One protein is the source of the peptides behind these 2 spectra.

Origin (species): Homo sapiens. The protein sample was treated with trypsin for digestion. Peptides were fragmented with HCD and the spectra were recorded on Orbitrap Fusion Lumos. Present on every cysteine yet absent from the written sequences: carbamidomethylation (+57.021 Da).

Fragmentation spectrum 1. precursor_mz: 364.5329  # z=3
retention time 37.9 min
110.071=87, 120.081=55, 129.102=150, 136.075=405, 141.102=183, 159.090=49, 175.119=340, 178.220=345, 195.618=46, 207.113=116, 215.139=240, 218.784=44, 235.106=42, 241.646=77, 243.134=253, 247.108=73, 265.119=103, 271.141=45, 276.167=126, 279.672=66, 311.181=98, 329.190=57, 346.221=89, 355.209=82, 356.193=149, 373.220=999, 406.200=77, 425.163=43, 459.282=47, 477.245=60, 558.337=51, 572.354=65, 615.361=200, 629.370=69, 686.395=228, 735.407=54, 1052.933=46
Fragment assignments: y1 +R at 175.119, y2 +T at 276.167, y3 +P at 373.220, y4 +K[GG] at 615.361, y5 +A at 686.395, b2 +IE at 243.134, b3 +Y at 406.200, y3-H2O at 355.209, y3-NH3 at 356.193, a2 at 215.139, internal YA-CO at 207.113, internal YA at 235.106, internal YAK[GG] at 477.245, imm(Y) at 136.075
Likeliest peptide: IEYAK[GG]PTR, secure

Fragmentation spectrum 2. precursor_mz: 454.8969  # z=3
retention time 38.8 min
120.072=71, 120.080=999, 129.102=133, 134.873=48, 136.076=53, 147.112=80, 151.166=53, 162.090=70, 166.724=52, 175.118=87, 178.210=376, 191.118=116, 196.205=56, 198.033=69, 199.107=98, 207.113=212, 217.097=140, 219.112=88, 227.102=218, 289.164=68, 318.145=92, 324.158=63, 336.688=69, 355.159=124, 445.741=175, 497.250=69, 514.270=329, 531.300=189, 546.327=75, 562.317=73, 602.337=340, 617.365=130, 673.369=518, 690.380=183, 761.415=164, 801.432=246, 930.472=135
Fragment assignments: y1 +R at 175.118, y2 +N at 289.164, y3 +K[GG] at 531.300, y4 +A at 602.337, y5 +A at 673.369, y6 +Q at 801.432, y7 +E at 930.472, y8^2 +P at 514.270, b2-H2O at 217.097, b3-H2O at 318.145, a2 at 207.113, internal TP at 199.107, internal PE at 227.102, internal PEQ at 355.159, imm(F) at 120.080
Likeliest peptide: FSTPEQAAK[GG]NR, secure

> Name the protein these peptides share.
Heterogeneous nuclear ribonucleoprotein L (HNRNPL, P14866).

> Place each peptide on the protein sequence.
IEYAKPTR (265-272), FSTPEQAAKNR (485-495).

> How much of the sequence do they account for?
Coverage = 19/589 residues = 3%.